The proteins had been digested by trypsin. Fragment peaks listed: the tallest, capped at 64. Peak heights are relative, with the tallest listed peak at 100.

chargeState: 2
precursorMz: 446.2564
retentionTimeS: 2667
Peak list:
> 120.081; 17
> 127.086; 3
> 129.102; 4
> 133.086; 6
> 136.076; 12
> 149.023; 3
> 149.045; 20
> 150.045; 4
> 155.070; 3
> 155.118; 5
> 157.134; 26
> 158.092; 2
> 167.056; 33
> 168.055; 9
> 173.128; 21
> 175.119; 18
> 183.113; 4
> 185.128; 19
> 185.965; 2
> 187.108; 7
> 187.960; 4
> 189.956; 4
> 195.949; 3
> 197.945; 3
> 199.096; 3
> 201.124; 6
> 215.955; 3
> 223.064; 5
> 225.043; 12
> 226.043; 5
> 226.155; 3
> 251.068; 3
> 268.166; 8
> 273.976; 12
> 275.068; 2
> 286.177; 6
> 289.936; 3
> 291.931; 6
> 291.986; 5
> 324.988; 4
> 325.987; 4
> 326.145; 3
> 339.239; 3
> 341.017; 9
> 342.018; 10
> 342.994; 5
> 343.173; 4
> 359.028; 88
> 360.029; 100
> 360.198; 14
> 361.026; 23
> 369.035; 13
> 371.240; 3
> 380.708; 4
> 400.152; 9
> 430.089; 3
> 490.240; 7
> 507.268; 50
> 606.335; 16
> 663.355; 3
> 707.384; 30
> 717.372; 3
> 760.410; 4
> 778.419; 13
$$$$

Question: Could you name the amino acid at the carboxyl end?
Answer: Arginine, i.e. R.

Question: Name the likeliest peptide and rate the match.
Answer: LATVFGQR
Estimated probability: 0.99

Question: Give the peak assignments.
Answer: 175.119: y1, 360.198: y3, 507.268: y4, 606.335: y5, 707.384: y6, 778.419: y7, 185.128: b2, 286.177: b3, 158.092: y1-NH3, 343.173: y3-NH3, 490.240: y4-NH3, 760.410: y7-H2O, 380.708: y7-H2O++, 268.166: b3-H2O, 157.134: a2, 120.081: Imm-F

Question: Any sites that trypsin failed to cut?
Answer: The peptide contains none.

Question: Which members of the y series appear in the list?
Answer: y1, y3, y4, y5, y6 and y7.

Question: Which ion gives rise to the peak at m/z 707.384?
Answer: m/z 707.384, ion y6, the last 6 residues (TVFGQR), charge 1+.

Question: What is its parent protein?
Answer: Importin N-terminal domain-containing protein (PTSG_11579, F2TW87, Salpingoeca rosetta), residues 292 to 299.